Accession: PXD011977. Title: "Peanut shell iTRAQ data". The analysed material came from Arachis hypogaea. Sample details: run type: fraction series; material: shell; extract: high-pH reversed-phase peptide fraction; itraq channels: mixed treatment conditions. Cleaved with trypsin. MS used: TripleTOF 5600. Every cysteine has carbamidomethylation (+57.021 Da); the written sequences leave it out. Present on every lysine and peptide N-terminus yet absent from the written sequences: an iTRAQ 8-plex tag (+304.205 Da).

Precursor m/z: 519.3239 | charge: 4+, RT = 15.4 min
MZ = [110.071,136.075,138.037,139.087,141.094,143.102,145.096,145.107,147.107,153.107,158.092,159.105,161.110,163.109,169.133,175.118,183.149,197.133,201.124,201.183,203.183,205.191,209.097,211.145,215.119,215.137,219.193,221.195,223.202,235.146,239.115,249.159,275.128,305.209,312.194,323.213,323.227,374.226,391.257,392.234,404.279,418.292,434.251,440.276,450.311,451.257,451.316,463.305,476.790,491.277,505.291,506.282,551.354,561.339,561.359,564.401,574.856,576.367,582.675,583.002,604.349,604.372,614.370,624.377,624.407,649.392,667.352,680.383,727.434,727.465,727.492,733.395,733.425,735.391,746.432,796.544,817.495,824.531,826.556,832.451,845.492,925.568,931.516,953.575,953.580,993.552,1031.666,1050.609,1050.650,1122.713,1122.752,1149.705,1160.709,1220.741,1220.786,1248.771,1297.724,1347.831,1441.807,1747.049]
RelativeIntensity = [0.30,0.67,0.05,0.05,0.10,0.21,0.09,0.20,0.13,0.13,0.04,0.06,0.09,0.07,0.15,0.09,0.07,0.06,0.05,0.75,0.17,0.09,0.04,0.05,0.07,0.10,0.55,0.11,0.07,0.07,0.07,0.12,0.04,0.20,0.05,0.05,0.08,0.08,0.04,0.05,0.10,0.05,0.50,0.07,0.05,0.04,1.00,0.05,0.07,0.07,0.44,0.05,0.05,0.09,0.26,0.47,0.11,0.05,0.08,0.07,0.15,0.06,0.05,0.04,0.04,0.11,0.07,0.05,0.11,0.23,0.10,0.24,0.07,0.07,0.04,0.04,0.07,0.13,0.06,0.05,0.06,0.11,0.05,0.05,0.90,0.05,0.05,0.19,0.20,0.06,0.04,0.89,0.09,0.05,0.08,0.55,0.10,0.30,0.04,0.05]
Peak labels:
451.316 → y1
564.401 → y2
727.465 → y3
463.305 → y5++
561.359 → y7++
824.531 → b2
953.580 → b3
1050.650 → b4
1149.705 → b5
1248.771 → b6
1347.831 → b7
796.544 → a2
136.075 → immonium Y
305.209 → tag ion
ID: SKEPVVVYLK
Est. probability: 99%
Modifications: only the fixed ones; Calculated monoisotopic mass: 2073.2966 Da; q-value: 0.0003; Stretches of unproven order: S1-K2